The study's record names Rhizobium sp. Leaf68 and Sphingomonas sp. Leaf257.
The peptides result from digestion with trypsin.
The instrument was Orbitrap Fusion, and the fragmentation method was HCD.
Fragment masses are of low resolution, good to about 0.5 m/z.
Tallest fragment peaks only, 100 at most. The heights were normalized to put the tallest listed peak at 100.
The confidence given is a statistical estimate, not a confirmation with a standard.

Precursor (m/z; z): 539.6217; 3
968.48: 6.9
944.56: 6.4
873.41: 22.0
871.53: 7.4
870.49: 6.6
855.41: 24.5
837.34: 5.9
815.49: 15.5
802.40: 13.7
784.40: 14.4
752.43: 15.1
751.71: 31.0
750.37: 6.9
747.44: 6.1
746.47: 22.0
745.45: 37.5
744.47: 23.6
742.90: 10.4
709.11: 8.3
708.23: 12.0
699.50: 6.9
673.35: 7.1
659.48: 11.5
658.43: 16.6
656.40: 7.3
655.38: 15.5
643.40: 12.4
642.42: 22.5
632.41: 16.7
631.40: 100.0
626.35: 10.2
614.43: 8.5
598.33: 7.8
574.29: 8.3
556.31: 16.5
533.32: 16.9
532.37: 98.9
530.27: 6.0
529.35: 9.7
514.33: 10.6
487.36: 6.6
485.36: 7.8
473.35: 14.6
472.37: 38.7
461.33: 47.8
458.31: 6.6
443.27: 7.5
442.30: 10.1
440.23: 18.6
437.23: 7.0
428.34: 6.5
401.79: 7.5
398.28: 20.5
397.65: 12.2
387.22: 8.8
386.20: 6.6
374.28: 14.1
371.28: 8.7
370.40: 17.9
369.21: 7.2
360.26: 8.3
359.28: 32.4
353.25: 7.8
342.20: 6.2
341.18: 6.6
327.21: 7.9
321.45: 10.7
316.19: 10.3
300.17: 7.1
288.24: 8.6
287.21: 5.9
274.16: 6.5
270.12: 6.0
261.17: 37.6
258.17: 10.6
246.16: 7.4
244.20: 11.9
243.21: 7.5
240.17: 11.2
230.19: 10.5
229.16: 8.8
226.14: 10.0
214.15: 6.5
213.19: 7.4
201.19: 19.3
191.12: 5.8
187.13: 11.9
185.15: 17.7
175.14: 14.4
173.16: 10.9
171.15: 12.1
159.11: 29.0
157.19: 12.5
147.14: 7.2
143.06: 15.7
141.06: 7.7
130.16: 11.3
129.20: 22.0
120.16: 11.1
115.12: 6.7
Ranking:
- ADTQGTVEAIVASINK - 0.99
Mods: none
Formula: C68H117N19O26
Monoisotopic mass: 1615.8417 Da
Intensity explained: 41%
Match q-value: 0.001
Measured neutral mass: 1615.843 Da
Residues the ladder does not order: A1-D2, Q4-T6
Peak identities:
631.40,y6
532.37,y5
461.33,y4
261.17,y2
159.11,a2
855.41,b9-H2O
744.47,y7
873.41,b9
533.32,y5 isotope
632.41,y6 isotope
815.49,y8
784.40,b8-H2O
374.28,y3
802.40,b8
244.20,y2-NH3
187.13,b2
514.33,y5-H2O
316.19,y6^2
288.24,b3
574.29,b6
401.79,b8^2
243.21,y2-H2O
147.14,y1
673.35,b7
437.23,b9^2
968.48,b10-H2O
944.56,y9
270.12,b3-H2O